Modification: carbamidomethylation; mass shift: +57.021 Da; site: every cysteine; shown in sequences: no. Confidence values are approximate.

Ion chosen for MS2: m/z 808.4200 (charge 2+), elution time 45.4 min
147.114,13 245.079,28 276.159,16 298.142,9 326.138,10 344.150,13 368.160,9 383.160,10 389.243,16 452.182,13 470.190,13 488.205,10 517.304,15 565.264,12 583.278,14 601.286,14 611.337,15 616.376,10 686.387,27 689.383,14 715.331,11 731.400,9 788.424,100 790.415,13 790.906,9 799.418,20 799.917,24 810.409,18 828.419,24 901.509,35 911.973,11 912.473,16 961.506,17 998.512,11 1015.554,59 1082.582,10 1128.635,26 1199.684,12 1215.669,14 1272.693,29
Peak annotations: 147.114 y1 | 245.079 b2 | 276.159 y2 | 326.138 b3-18 | 344.150 b3 | 383.160 b4-18 | 389.243 y3 | 470.190 b5-18 | 488.205 b5 | 517.304 y4 | 583.278 b6-18 | 601.286 b6 | 616.376 y5 | 686.387 y13(2+) | 715.331 b7 | 731.400 y6 | 788.424 y7 | 799.418 precursor-18(2+) | 799.917 precursor-18(2+) M+1 | 810.409 b8-18 | 828.419 b8 | 901.509 y8 | 1015.554 y9 | 1128.635 y10 | 1215.669 y11 | 1272.693 y12
Ranked matches: {"Q(+0.98)DVGSLNIGDVQLEK": 0.99}
PTMs: deamidation on Q1 | From protein: B-cell antigen receptor complex-associated protein alpha chain (CD79A, P11912) | Protein positions: 211-225

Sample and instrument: Sample: Homo sapiens. Fragmentation by HCD.